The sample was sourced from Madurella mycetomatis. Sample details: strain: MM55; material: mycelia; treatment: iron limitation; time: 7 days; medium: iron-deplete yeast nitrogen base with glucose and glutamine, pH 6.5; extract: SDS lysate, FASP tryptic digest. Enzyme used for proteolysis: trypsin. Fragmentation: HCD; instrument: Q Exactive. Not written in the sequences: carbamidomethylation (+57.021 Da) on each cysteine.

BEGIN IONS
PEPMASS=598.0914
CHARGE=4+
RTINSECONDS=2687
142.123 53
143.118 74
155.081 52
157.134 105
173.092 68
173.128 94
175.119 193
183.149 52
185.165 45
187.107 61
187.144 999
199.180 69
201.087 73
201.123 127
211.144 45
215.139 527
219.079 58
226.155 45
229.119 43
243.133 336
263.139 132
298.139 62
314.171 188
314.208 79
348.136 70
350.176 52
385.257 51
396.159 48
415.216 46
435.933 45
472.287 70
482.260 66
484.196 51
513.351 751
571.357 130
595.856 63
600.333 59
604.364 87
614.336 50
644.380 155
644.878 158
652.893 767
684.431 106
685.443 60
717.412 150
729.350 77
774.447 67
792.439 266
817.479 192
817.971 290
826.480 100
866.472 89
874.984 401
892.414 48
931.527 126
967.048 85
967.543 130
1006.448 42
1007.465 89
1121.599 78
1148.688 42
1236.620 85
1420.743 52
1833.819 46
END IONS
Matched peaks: 175.119 y1 +R, 385.257 y3 +PL, 513.351 y4 +K, 826.480 y7 +PTD, 604.364 y10(2+) +PKR, 652.893 y11(2+) +P, 717.412 y12(2+) +E, 817.479 y14(2+) +SI, 874.984 y15(2+) +D, 931.527 y16(2+) +I, 967.048 y17(2+) +A, 215.139 b2 +TL, 595.856 y10-17(2+), 644.380 y11-17(2+), 866.472 y15-17(2+), 187.144 a2, 173.092 internal EA-28, 173.128 internal SI-28, 183.149 internal PL-28, 201.087 internal EA, 201.123 internal SI, 211.144 internal PL, 226.155 internal PK, 229.119 internal ID, 243.133 internal LE, 314.171 internal LEA, 644.878 y11-17(2+) 13C, 967.543 y17(2+) 13C
Potential peptides:
- TLLEAIDSIEPPKRPTDKPLR | 0.99
Elemental formula: C106H181N29O33
Calculated mass: 2388.3377 Da
Precursor error: -0.5 ppm
Bond coverage: 12 of 20
Source protein: Elongation factor 1-alpha (A0A6B9ESN0)
Protein positions: 181-201
Precursor neutral mass: 2388.336 Da